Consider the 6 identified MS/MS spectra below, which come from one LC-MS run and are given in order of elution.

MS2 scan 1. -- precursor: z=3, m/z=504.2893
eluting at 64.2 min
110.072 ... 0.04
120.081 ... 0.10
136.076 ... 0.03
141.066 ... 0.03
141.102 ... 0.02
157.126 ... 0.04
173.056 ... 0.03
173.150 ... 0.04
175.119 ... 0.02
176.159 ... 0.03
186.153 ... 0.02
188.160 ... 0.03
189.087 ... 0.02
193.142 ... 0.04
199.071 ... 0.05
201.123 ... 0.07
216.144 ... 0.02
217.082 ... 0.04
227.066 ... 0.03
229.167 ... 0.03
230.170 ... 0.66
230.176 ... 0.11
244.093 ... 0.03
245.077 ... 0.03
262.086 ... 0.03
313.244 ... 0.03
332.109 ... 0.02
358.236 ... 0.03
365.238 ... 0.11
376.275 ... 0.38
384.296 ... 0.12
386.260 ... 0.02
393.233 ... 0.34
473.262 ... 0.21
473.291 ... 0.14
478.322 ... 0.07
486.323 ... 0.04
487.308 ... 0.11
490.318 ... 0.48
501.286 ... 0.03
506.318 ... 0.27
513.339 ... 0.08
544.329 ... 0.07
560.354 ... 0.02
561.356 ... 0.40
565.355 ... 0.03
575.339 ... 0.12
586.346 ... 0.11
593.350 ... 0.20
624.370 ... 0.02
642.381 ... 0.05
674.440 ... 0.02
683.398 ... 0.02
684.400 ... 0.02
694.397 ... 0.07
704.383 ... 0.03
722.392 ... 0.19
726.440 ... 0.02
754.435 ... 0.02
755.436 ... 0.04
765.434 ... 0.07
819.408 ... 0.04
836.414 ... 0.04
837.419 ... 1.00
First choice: [+229.1629]-YLSEDIANK[+229.1629] (0.99)
Mass error: +1.1 ppm | Explained intensity: 74% | Bond coverage: 8 of 8 | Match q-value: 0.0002 | Protein's organism: Homo sapiens
Ion assignments:
110.072 ... 0.04 "unknown"
120.081 ... 0.10 "unknown"
136.076 ... 0.03 "immonium Y"
141.066 ... 0.03 "unknown"
141.102 ... 0.02 "unknown"
157.126 ... 0.04 "unknown"
173.056 ... 0.03 "unknown"
173.150 ... 0.04 "unknown"
175.119 ... 0.02 "unknown"
176.159 ... 0.03 "unknown"
186.153 ... 0.02 "unknown"
188.160 ... 0.03 "unknown"
189.087 ... 0.02 "int SE-CO"
193.142 ... 0.04 "unknown"
199.071 ... 0.05 "int SE-H2O"
201.123 ... 0.07 "int LS"
216.144 ... 0.02 "unknown"
217.082 ... 0.04 "int SE"
227.066 ... 0.03 "int ED-H2O"
229.167 ... 0.03 "unknown"
230.170 ... 0.66 "intact tag"
230.176 ... 0.11 "unknown"
244.093 ... 0.03 "unknown"
245.077 ... 0.03 "int ED"
262.086 ... 0.03 "unknown"
313.244 ... 0.03 "unknown"
332.109 ... 0.02 "int SED"
358.236 ... 0.03 "unknown"
365.238 ... 0.11 "a1"
376.275 ... 0.38 "y1"
384.296 ... 0.12 "unknown"
386.260 ... 0.02 "unknown"
393.233 ... 0.34 "b1"
473.262 ... 0.21 "unknown"
473.291 ... 0.14 "y2-NH3"
478.322 ... 0.07 "a2"
486.323 ... 0.04 "unknown"
487.308 ... 0.11 "unknown"
490.318 ... 0.48 "y2"
501.286 ... 0.03 "unknown"
506.318 ... 0.27 "b2"
513.339 ... 0.08 "unknown"
544.329 ... 0.07 "y3-NH3"
560.354 ... 0.02 "unknown"
561.356 ... 0.40 "y3"
565.355 ... 0.03 "a3"
575.339 ... 0.12 "b3-H2O"
586.346 ... 0.11 "unknown"
593.350 ... 0.20 "b3"
624.370 ... 0.02 "unknown"
642.381 ... 0.05 "unknown"
674.440 ... 0.02 "y4"
683.398 ... 0.02 "unknown"
684.400 ... 0.02 "unknown"
694.397 ... 0.07 "a4"
704.383 ... 0.03 "b4-H2O"
722.392 ... 0.19 "b4"
726.440 ... 0.02 "unknown"
754.435 ... 0.02 "unknown"
755.436 ... 0.04 "unknown"
765.434 ... 0.07 "unknown"
819.408 ... 0.04 "b5-H2O"
836.414 ... 0.04 "unknown"
837.419 ... 1.00 "b5"

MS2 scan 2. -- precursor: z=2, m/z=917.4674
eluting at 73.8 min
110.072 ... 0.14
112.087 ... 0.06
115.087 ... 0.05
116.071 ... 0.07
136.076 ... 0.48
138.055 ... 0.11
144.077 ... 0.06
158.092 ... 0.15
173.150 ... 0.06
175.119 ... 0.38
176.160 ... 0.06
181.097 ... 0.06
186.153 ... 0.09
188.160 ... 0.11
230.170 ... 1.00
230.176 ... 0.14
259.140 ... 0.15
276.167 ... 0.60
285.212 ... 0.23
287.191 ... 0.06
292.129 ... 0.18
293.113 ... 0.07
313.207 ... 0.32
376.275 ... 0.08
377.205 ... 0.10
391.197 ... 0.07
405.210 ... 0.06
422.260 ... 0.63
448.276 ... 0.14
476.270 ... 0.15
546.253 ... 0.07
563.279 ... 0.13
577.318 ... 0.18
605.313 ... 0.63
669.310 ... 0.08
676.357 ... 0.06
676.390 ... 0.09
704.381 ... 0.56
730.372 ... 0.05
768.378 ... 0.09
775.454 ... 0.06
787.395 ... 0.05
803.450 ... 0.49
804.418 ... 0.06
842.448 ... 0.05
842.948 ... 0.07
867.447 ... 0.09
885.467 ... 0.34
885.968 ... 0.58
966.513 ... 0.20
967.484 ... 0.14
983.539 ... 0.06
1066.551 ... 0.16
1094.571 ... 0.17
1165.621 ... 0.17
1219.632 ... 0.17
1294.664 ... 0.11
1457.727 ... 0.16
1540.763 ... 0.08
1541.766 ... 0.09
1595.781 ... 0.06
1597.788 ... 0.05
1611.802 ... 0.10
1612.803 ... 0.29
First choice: [+229.1629]-M[+15.9949]YEVVYQIGTETR (0.99)
Mass error: +1.1 ppm | Explained intensity: 67% | Bond coverage: 11 of 12 | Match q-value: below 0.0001 | Protein's organism: Homo sapiens
Ion assignments:
110.072 ... 0.14 "unknown"
112.087 ... 0.06 "immonium R-NH3"
115.087 ... 0.05 "unknown"
116.071 ... 0.07 "unknown"
136.076 ... 0.48 "immonium Y"
138.055 ... 0.11 "unknown"
144.077 ... 0.06 "unknown"
158.092 ... 0.15 "y1-NH3"
173.150 ... 0.06 "unknown"
175.119 ... 0.38 "y1"
176.160 ... 0.06 "unknown"
181.097 ... 0.06 "unknown"
186.153 ... 0.09 "unknown"
188.160 ... 0.11 "unknown"
230.170 ... 1.00 "intact tag"
230.176 ... 0.14 "unknown"
259.140 ... 0.15 "y2-NH3"
276.167 ... 0.60 "y2"
285.212 ... 0.23 "unknown"
287.191 ... 0.06 "unknown"
292.129 ... 0.18 "unknown"
293.113 ... 0.07 "unknown"
313.207 ... 0.32 "unknown"
376.275 ... 0.08 "unknown"
377.205 ... 0.10 "b1"
391.197 ... 0.07 "int VYQ"
405.210 ... 0.06 "y3"
422.260 ... 0.63 "unknown"
448.276 ... 0.14 "unknown"
476.270 ... 0.15 "b2-CH4SO"
546.253 ... 0.07 "y5-NH3"
563.279 ... 0.13 "y5"
577.318 ... 0.18 "unknown"
605.313 ... 0.63 "b3-CH4SO"
669.310 ... 0.08 "b3"
676.357 ... 0.06 "y6"
676.390 ... 0.09 "unknown"
704.381 ... 0.56 "b4-CH4SO"
730.372 ... 0.05 "unknown"
768.378 ... 0.09 "b4"
775.454 ... 0.06 "unknown"
787.395 ... 0.05 "y7-NH3"
803.450 ... 0.49 "b5-CH4SO"
804.418 ... 0.06 "y7"
842.448 ... 0.05 "unknown"
842.948 ... 0.07 "unknown"
867.447 ... 0.09 "b5"
885.467 ... 0.34 "precursor-CH4SO 2+"
885.968 ... 0.58 "precursor-CH4SO 2+ iso1"
966.513 ... 0.20 "b6-CH4SO"
967.484 ... 0.14 "y8"
983.539 ... 0.06 "unknown"
1066.551 ... 0.16 "y9"
1094.571 ... 0.17 "b7-CH4SO"
1165.621 ... 0.17 "y10"
1219.632 ... 0.17 "unknown"
1294.664 ... 0.11 "y11"
1457.727 ... 0.16 "y12"
1540.763 ... 0.08 "b11-H2O"
1541.766 ... 0.09 "b11-H2O iso1"
1595.781 ... 0.06 "unknown"
1597.788 ... 0.05 "unknown"
1611.802 ... 0.10 "unknown"
1612.803 ... 0.29 "unknown"

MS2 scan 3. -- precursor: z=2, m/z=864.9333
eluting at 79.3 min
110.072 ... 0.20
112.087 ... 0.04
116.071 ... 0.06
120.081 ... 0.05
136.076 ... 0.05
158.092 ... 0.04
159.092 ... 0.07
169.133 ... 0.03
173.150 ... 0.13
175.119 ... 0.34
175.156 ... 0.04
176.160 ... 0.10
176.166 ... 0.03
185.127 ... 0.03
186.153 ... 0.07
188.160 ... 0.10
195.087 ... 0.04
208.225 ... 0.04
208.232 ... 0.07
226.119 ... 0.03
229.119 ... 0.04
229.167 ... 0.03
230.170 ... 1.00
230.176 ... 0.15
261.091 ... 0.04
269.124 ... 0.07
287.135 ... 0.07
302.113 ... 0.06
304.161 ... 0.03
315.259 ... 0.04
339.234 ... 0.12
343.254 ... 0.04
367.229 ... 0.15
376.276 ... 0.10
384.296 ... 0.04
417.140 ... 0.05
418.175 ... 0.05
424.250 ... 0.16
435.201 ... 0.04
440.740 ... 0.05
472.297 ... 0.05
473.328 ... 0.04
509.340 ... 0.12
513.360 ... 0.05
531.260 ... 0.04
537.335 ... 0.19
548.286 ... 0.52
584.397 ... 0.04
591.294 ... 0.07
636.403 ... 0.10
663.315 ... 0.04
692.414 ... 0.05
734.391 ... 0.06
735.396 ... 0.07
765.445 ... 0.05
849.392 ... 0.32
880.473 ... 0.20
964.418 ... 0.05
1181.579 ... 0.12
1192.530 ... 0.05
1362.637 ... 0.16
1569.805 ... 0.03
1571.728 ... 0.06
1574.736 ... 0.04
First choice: [+229.1629]-HGIVEDWDLMER (0.99)
Mass error: +1.0 ppm | Explained intensity: 71% | Bond coverage: 11 of 11 | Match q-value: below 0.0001 | Protein's organism: Homo sapiens
Ion assignments:
110.072 ... 0.20 "immonium H"
112.087 ... 0.04 "immonium R-NH3"
116.071 ... 0.06 "unknown"
120.081 ... 0.05 "unknown"
136.076 ... 0.05 "unknown"
158.092 ... 0.04 "y1-NH3"
159.092 ... 0.07 "immonium W"
169.133 ... 0.03 "unknown"
173.150 ... 0.13 "unknown"
175.119 ... 0.34 "y1"
175.156 ... 0.04 "unknown"
176.160 ... 0.10 "unknown"
176.166 ... 0.03 "unknown"
185.127 ... 0.03 "unknown"
186.153 ... 0.07 "unknown"
188.160 ... 0.10 "unknown"
195.087 ... 0.04 "unknown"
208.225 ... 0.04 "unknown"
208.232 ... 0.07 "unknown"
226.119 ... 0.03 "unknown"
229.119 ... 0.04 "int VE"
229.167 ... 0.03 "unknown"
230.170 ... 1.00 "intact tag"
230.176 ... 0.15 "unknown"
261.091 ... 0.04 "int ME"
269.124 ... 0.07 "unknown"
287.135 ... 0.07 "y2-NH3"
302.113 ... 0.06 "int DW"
304.161 ... 0.03 "y2"
315.259 ... 0.04 "unknown"
339.234 ... 0.12 "a1"
343.254 ... 0.04 "unknown"
367.229 ... 0.15 "b1"
376.276 ... 0.10 "unknown"
384.296 ... 0.04 "unknown"
417.140 ... 0.05 "int DWD"
418.175 ... 0.05 "y3-NH3"
424.250 ... 0.16 "b2"
435.201 ... 0.04 "y3"
440.740 ... 0.05 "b6 2+"
472.297 ... 0.05 "unknown"
473.328 ... 0.04 "unknown"
509.340 ... 0.12 "a3"
513.360 ... 0.05 "unknown"
531.260 ... 0.04 "y4-NH3"
537.335 ... 0.19 "b3"
548.286 ... 0.52 "y4"
584.397 ... 0.04 "unknown"
591.294 ... 0.07 "b8 2+"
636.403 ... 0.10 "b4"
663.315 ... 0.04 "y5"
692.414 ... 0.05 "unknown"
734.391 ... 0.06 "unknown"
735.396 ... 0.07 "unknown"
765.445 ... 0.05 "b5"
849.392 ... 0.32 "y6"
880.473 ... 0.20 "b6"
964.418 ... 0.05 "y7"
1181.579 ... 0.12 "b8"
1192.530 ... 0.05 "y9"
1362.637 ... 0.16 "y11"
1569.805 ... 0.03 "unknown"
1571.728 ... 0.06 "unknown"
1574.736 ... 0.04 "unknown"

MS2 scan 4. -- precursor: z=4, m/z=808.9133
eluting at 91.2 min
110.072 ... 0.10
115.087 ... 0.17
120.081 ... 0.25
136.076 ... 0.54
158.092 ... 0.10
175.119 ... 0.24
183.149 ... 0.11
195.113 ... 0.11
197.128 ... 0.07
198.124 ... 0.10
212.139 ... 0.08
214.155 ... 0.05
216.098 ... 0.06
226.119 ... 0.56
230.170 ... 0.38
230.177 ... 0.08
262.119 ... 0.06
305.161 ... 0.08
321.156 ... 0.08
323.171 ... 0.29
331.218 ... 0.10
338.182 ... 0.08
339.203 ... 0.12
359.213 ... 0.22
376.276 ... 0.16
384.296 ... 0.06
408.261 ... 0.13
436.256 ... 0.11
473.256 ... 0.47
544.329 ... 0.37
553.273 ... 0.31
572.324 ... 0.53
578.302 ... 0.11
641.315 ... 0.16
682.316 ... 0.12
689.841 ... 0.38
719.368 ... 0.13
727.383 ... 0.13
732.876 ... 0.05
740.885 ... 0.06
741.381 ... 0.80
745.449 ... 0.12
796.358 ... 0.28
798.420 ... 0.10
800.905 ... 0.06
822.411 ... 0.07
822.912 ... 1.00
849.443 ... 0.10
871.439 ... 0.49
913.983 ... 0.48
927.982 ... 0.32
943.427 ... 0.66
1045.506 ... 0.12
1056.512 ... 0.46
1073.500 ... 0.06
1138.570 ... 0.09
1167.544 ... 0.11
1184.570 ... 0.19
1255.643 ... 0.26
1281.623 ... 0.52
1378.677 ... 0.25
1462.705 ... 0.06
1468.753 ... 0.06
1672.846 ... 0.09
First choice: [+229.1629]-ENVPENSRPATGYPLPPQIFNESQYR (0.99)
Mass error: +2.8 ppm | Explained intensity: 80% | Bond coverage: 18 of 25 | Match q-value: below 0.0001 | Protein's organism: Homo sapiens
Ion assignments:
110.072 ... 0.10 "unknown"
115.087 ... 0.17 "unknown"
120.081 ... 0.25 "immonium F"
136.076 ... 0.54 "immonium Y"
158.092 ... 0.10 "y1-NH3"
175.119 ... 0.24 "y1"
183.149 ... 0.11 "unknown"
195.113 ... 0.11 "int PP"
197.128 ... 0.07 "int VP"
198.124 ... 0.10 "int PQ-CO"
212.139 ... 0.08 "unknown"
214.155 ... 0.05 "unknown"
216.098 ... 0.06 "int SQ"
226.119 ... 0.56 "int PQ"
230.170 ... 0.38 "intact tag"
230.177 ... 0.08 "unknown"
262.119 ... 0.06 "int FN"
305.161 ... 0.08 "unknown"
321.156 ... 0.08 "y2-NH3"
323.171 ... 0.29 "int PPQ"
331.218 ... 0.10 "a1"
338.182 ... 0.08 "y2"
339.203 ... 0.12 "int PQI"
359.213 ... 0.22 "b1"
376.276 ... 0.16 "unknown"
384.296 ... 0.06 "unknown"
408.261 ... 0.13 "unknown"
436.256 ... 0.11 "int LPPQ"
473.256 ... 0.47 "b2"
544.329 ... 0.37 "a3"
553.273 ... 0.31 "y4"
572.324 ... 0.53 "b3"
578.302 ... 0.11 "b8 2+"
641.315 ... 0.16 "y10 2+"
682.316 ... 0.12 "y5"
689.841 ... 0.38 "y11 2+"
719.368 ... 0.13 "unknown"
727.383 ... 0.13 "unknown"
732.876 ... 0.05 "unknown"
740.885 ... 0.06 "unknown"
741.381 ... 0.80 "b12 2+"
745.449 ... 0.12 "unknown"
796.358 ... 0.28 "y6"
798.420 ... 0.10 "b5"
800.905 ... 0.06 "unknown"
822.411 ... 0.07 "unknown"
822.912 ... 1.00 "b13 2+"
849.443 ... 0.10 "unknown"
871.439 ... 0.49 "b14 2+"
913.983 ... 0.48 "unknown"
927.982 ... 0.32 "b15 2+"
943.427 ... 0.66 "y7"
1045.506 ... 0.12 "unknown"
1056.512 ... 0.46 "y8"
1073.500 ... 0.06 "unknown"
1138.570 ... 0.09 "b8-NH3"
1167.544 ... 0.11 "y9-NH3"
1184.570 ... 0.19 "y9"
1255.643 ... 0.26 "unknown"
1281.623 ... 0.52 "y10"
1378.677 ... 0.25 "y11"
1462.705 ... 0.06 "unknown"
1468.753 ... 0.06 "unknown"
1672.846 ... 0.09 "unknown"

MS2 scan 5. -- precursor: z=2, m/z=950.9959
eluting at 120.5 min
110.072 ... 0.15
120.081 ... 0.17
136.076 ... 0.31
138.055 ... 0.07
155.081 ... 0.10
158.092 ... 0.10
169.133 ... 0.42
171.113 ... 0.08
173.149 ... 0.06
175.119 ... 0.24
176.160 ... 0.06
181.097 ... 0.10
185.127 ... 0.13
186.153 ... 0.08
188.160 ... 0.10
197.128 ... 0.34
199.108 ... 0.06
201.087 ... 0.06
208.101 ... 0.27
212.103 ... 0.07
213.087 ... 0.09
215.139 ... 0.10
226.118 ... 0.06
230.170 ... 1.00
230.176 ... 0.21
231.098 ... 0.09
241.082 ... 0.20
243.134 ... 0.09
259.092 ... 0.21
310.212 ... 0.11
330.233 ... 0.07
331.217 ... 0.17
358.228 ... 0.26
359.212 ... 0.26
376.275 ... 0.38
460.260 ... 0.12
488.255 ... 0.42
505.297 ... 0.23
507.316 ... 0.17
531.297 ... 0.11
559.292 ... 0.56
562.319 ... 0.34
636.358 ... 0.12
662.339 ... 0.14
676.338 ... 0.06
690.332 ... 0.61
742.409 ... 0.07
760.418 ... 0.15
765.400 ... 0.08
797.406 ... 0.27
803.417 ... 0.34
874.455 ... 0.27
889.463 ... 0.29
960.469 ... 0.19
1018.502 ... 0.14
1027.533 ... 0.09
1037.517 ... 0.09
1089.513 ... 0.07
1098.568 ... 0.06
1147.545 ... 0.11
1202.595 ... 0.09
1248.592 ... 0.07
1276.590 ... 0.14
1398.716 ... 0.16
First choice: [+229.1629]-EEAMIAYVEEMK[+229.1629] (0.99)
Mass error: +2.4 ppm | Explained intensity: 45% | Bond coverage: 11 of 11 | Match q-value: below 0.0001 | Protein's organism: Homo sapiens
Ion assignments:
110.072 ... 0.15 "unknown"
120.081 ... 0.17 "unknown"
136.076 ... 0.31 "immonium Y"
138.055 ... 0.07 "unknown"
155.081 ... 0.10 "unknown"
158.092 ... 0.10 "unknown"
169.133 ... 0.42 "unknown"
171.113 ... 0.08 "unknown"
173.149 ... 0.06 "unknown"
175.119 ... 0.24 "unknown"
176.160 ... 0.06 "unknown"
181.097 ... 0.10 "unknown"
185.127 ... 0.13 "unknown"
186.153 ... 0.08 "unknown"
188.160 ... 0.10 "unknown"
197.128 ... 0.34 "unknown"
199.108 ... 0.06 "unknown"
201.087 ... 0.06 "unknown"
208.101 ... 0.27 "unknown"
212.103 ... 0.07 "unknown"
213.087 ... 0.09 "unknown"
215.139 ... 0.10 "unknown"
226.118 ... 0.06 "unknown"
230.170 ... 1.00 "intact tag"
230.176 ... 0.21 "unknown"
231.098 ... 0.09 "unknown"
241.082 ... 0.20 "unknown"
243.134 ... 0.09 "unknown"
259.092 ... 0.21 "unknown"
310.212 ... 0.11 "unknown"
330.233 ... 0.07 "unknown"
331.217 ... 0.17 "a1"
358.228 ... 0.26 "unknown"
359.212 ... 0.26 "b1"
376.275 ... 0.38 "y1"
460.260 ... 0.12 "a2"
488.255 ... 0.42 "b2"
505.297 ... 0.23 "unknown"
507.316 ... 0.17 "y2"
531.297 ... 0.11 "a3"
559.292 ... 0.56 "b3"
562.319 ... 0.34 "unknown"
636.358 ... 0.12 "y3"
662.339 ... 0.14 "a4"
676.338 ... 0.06 "unknown"
690.332 ... 0.61 "b4"
742.409 ... 0.07 "unknown"
760.418 ... 0.15 "unknown"
765.400 ... 0.08 "y4"
797.406 ... 0.27 "unknown"
803.417 ... 0.34 "b5"
874.455 ... 0.27 "b6"
889.463 ... 0.29 "unknown"
960.469 ... 0.19 "unknown"
1018.502 ... 0.14 "unknown"
1027.533 ... 0.09 "y6"
1037.517 ... 0.09 "b7"
1089.513 ... 0.07 "unknown"
1098.568 ... 0.06 "y7"
1147.545 ... 0.11 "unknown"
1202.595 ... 0.09 "unknown"
1248.592 ... 0.07 "unknown"
1276.590 ... 0.14 "unknown"
1398.716 ... 0.16 "unknown"

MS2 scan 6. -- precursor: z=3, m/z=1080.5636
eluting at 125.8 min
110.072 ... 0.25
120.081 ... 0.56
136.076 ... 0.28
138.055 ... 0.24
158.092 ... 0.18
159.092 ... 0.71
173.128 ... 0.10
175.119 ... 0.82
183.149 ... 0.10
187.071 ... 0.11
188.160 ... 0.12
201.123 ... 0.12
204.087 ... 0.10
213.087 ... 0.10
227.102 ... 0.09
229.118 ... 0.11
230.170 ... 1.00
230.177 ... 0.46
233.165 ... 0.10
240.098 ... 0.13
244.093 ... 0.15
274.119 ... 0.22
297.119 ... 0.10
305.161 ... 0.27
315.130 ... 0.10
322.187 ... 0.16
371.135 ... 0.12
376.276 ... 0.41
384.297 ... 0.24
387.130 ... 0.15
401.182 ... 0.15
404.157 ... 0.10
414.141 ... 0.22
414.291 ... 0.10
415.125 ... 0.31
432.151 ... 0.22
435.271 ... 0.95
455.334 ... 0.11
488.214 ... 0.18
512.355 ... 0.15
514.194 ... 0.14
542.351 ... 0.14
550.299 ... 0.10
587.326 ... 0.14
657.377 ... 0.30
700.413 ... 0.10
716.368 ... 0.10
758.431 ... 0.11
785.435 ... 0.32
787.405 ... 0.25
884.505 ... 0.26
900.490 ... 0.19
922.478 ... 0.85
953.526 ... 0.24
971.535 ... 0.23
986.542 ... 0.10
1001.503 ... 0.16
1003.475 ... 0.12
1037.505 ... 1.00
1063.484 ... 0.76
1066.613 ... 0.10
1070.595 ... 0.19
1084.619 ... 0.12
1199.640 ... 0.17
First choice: [+229.1629]-ALQDQVSIQSADAQEQVEGLLAENNALR (0.99)
Mass error: +1.8 ppm | Explained intensity: 30% | Bond coverage: 14 of 27 | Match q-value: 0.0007 | Protein's organism: Homo sapiens
Ion assignments:
110.072 ... 0.25 "unknown"
120.081 ... 0.56 "unknown"
136.076 ... 0.28 "unknown"
138.055 ... 0.24 "unknown"
158.092 ... 0.18 "y1-NH3"
159.092 ... 0.71 "unknown"
173.128 ... 0.10 "unknown"
175.119 ... 0.82 "y1"
183.149 ... 0.10 "unknown"
187.071 ... 0.11 "unknown"
188.160 ... 0.12 "unknown"
201.123 ... 0.12 "unknown"
204.087 ... 0.10 "unknown"
213.087 ... 0.10 "unknown"
227.102 ... 0.09 "unknown"
229.118 ... 0.11 "unknown"
230.170 ... 1.00 "intact tag"
230.177 ... 0.46 "unknown"
233.165 ... 0.10 "unknown"
240.098 ... 0.13 "unknown"
244.093 ... 0.15 "unknown"
274.119 ... 0.22 "unknown"
297.119 ... 0.10 "unknown"
305.161 ... 0.27 "unknown"
315.130 ... 0.10 "int DAQ"
322.187 ... 0.16 "unknown"
371.135 ... 0.12 "unknown"
376.276 ... 0.41 "unknown"
384.297 ... 0.24 "unknown"
387.130 ... 0.15 "unknown"
401.182 ... 0.15 "unknown"
404.157 ... 0.10 "unknown"
414.141 ... 0.22 "unknown"
414.291 ... 0.10 "b2"
415.125 ... 0.31 "unknown"
432.151 ... 0.22 "unknown"
435.271 ... 0.95 "unknown"
455.334 ... 0.11 "unknown"
488.214 ... 0.18 "unknown"
512.355 ... 0.15 "unknown"
514.194 ... 0.14 "unknown"
542.351 ... 0.14 "b3"
550.299 ... 0.10 "unknown"
587.326 ... 0.14 "y5"
657.377 ... 0.30 "b4"
700.413 ... 0.10 "unknown"
716.368 ... 0.10 "y6"
758.431 ... 0.11 "unknown"
785.435 ... 0.32 "b5"
787.405 ... 0.25 "y7"
884.505 ... 0.26 "b6"
900.490 ... 0.19 "y8"
922.478 ... 0.85 "unknown"
953.526 ... 0.24 "b7-H2O"
971.535 ... 0.23 "b7"
986.542 ... 0.10 "unknown"
1001.503 ... 0.16 "unknown"
1003.475 ... 0.12 "unknown"
1037.505 ... 1.00 "unknown"
1063.484 ... 0.76 "unknown"
1066.613 ... 0.10 "b8-H2O"
1070.595 ... 0.19 "y10"
1084.619 ... 0.12 "b8"
1199.640 ... 0.17 "y11"

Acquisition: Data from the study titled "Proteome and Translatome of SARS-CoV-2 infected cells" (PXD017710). The specimen is from Homo sapiens. Methanol/chloroform precipitation, urea lysis, LysC/trypsin digestion, C18 SepPak desalting, TMT labelling, pooling, high-pH reversed-phase fractionation (8 fractions); Q Exactive HF. Recorded for this sample: run type: fraction series; material: cells; fraction: 3. The protease used was trypsin. MS2 spectra: HCD, acquired on Q Exactive HF.